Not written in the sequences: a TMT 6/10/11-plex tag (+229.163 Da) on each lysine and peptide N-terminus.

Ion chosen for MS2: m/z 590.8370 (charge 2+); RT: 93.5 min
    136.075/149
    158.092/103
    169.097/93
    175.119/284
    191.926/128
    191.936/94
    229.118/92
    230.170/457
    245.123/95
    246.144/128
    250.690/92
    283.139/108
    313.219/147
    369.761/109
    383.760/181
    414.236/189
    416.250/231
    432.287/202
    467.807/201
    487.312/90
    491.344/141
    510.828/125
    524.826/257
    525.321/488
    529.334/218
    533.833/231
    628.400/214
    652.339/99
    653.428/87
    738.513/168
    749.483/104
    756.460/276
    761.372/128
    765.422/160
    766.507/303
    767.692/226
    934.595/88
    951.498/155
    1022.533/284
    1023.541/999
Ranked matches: {"WIVQYSR": "firm"}
Modifications: only the fixed ones | Error: -0.7 ppm | Taxon: Lacticaseibacillus rhamnosus
Ions assigned: y1+ +R 175.119; y5+ 652.339; y6+ +I 765.422; b1+ +W 416.250; b2+ +I 529.334; b3+ +V 628.400; b4+ +Q 756.460; y1-NH3+ 158.092; y2-NH3+ 245.123; imm Y 136.075; intact tag 230.170

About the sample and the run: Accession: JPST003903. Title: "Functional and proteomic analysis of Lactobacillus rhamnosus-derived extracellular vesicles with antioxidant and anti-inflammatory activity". Origin (species): Lacticaseibacillus rhamnosus. Recorded for this sample: strain: BS-Pro-8 (KCTC 15876BP); material: bacterial vesicles (extracellular vesicles and cell-derived vesicles, pooled); method: TMT 6-plex, nano-LC C18, Orbitrap Exploris 480; tmt channels: extracellular vesicles and cell-derived vesicles. The protease used was trypsin. Fragmented by HCD.